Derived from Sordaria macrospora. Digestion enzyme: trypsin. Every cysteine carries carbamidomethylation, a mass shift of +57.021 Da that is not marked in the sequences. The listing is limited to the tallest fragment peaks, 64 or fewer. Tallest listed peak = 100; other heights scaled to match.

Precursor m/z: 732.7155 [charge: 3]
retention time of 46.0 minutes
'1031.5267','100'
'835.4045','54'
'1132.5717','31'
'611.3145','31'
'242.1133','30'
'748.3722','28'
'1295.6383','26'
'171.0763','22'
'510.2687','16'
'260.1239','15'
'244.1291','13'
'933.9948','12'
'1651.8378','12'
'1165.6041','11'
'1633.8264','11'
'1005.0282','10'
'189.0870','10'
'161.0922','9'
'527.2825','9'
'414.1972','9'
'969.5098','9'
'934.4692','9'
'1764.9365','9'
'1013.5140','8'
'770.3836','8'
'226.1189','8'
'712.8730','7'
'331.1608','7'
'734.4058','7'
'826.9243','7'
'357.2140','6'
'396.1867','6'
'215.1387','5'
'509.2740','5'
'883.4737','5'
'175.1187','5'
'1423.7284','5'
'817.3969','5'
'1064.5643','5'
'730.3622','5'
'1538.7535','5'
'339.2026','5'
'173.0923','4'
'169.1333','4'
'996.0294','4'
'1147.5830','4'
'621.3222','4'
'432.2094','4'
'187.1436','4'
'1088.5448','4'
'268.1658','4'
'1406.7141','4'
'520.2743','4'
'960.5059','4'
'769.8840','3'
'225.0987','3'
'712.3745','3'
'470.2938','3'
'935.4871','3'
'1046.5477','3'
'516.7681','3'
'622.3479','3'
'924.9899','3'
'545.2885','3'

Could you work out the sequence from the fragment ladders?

The neutral mass of the precursor (m/z 732.7155, 3+) is 2195.125 Da.

We read the y series from the C-terminus, starting from water plus a proton (19.018):
y1 175.1187: +156.1009 = R
y? 510.2687: +335.1500 = an unresolved gap
y? 611.3145: +101.0458 = T
y? 748.3722: +137.0577 = H
y? 835.4045: +87.0323 = S
y? 934.4692: +99.0647 = V
y? 1031.5267: +97.0575 = P
y? 1132.5717: +101.0450 = T
y? 1295.6383: +163.0666 = Y
y? 1423.7284: +128.0901 = K
y? 1538.7535: +115.0251 = D
y? 1651.8378: +113.0843 = L/I
y? 1764.9365: +113.0987 = L/I
From the last y ion to the intact peptide (MH+): 431.20 = an unresolved gap

b series, N-terminal end first, starting from the mass of a proton (1.007):
b2 189.0870: +188.0797 = a gap that may be G + M, or S + T (this step gives no order)
b3 260.1239: +71.0369 = A
b4 331.1608: +71.0369 = A
b5 432.2094: +101.0486 = T
b6 545.2885: +113.0791 = L/I
b? 1064.5643: +519.2758 = an unresolved gap
b? 1165.6041: +101.0398 = T

Partial sequence: [188.0797 Da]AATLLDKYTPVSHT[335.1500 Da]R. L is written for L/I.

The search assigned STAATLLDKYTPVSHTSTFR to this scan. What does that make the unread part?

ST weighs 188.080, for the gap of 188.0797.
STF weighs 335.148, for the gap of 335.1500.
Its calculated mass is 2195.122 Da, and the precursor gives 2195.125.

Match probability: 99%
Peak assignments:
1031.53,y9
835.40,y7
1132.57,y10
611.31,y5
242.11,b3-18
748.37,y6
1295.64,y11
171.08,b2-18
510.27,y4
260.12,b3
244.13,internal DK
1651.84,y14
1165.60,b11
1633.83,y14-18
189.09,b2
161.09,a2
527.28,b6-18
414.20,b5-18
934.47,y8
1764.94,y15
1013.51,y9-18
331.16,b4
357.21,internal LDK
215.14,internal TL
175.12,y1
1423.73,y12
817.40,y7-18
1064.56,b10
730.36,y6-18
1538.75,y13
173.09,internal TA
432.21,b5
187.14,internal TL-28
1406.71,y12-17
520.27,internal LDKY
960.51,y17-17(2+)
769.88,y13(2+)
225.10,internal SH
712.37,y12(2+)
470.29,internal LLDK
1046.55,b10-18
545.29,b6